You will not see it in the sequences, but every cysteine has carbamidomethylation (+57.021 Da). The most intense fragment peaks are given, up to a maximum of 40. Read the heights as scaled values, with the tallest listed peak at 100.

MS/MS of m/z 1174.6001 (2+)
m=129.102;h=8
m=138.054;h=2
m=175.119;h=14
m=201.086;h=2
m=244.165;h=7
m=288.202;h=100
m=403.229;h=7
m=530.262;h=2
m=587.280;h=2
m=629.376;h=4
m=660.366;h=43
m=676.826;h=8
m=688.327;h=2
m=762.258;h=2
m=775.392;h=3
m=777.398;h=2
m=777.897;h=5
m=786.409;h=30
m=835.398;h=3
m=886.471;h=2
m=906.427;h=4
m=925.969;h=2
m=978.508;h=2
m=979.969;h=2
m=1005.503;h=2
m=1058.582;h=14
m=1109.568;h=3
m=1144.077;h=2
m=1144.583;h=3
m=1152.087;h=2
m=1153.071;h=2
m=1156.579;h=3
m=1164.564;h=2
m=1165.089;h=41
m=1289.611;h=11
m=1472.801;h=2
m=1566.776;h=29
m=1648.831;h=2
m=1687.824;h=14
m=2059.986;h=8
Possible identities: {"EAFTVIDQNRDGIIDKEDLR isolated at M+1": "fairly confident"}
Modifications: none
Calculated monoisotopic mass: 2346.1816 Da
Protein: Myosin regulatory light chain 11 (MYL11, Q96A32)
Position in protein: 32-51
Organism: Homo sapiens
Marked peaks:
y1 175.119
y2 288.202
y3 403.229
y5 660.366
y6 775.392
y9 1058.582
y13++ 786.409
y19++ 1109.568
b2 201.086
b11 1289.611
b15 1687.824
b18 2059.986
y13-H2O++ 777.398
b5-H2O 530.262
b10-H2O 1156.579
b14-H2O++ 777.897
p-H2O++ 1165.089

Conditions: Sample origin: Homo sapiens. Conditions of this sample: method: strong cation exchange fractionation; extract: strong cation exchange peptide fraction; fraction: SCX fraction 4. The protease here was trypsin. Fragmentation: HCD.